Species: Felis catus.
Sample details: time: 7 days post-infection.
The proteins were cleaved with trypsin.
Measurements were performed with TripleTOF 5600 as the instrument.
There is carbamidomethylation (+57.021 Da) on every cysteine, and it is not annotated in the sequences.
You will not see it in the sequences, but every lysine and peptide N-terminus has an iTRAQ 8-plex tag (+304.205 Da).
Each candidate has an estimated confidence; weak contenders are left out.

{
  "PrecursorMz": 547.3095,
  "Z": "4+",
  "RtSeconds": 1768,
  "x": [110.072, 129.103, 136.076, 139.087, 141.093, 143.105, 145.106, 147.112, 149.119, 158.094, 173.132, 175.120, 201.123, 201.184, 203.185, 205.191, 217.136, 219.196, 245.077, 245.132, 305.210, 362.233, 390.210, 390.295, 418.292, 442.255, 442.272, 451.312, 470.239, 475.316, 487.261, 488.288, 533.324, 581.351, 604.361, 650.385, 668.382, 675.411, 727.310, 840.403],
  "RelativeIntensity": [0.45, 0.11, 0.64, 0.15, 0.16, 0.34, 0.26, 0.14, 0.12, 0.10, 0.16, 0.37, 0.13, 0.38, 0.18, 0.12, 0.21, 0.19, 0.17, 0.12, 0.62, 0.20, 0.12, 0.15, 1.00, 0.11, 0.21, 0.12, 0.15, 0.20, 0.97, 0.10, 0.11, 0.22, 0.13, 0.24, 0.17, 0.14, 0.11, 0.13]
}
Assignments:
* 418.292 = b(1)
* 487.261 = y(4)
* 136.076 = Y immonium
* 305.210 = tag ion
* 175.120 = y(1)
* 650.385 = b(3)-H2O
* 581.351 = b(2)
* 245.077 = internal-DE
* 668.382 = b(3)
* 390.295 = a(1)
* 470.239 = y(4)-NH3
* 201.123 = internal-SL
* 390.210 = y(3)
* 158.094 = y(1)-NH3
ID: IYSLDEELKPSQR (prob. 99%)
Calculated monoisotopic mass: 2185.2204 Da
Precursor mass error: -5.3 ppm
Bonds covered: 6 of 12
Protein match: Anaphylatoxin-like domain-containing protein (A0ABI7X0R5)
Position in protein: 181-193
Neutral mass: 2185.209 Da
Residues the ladder does not order: L4-K9, S11-Q12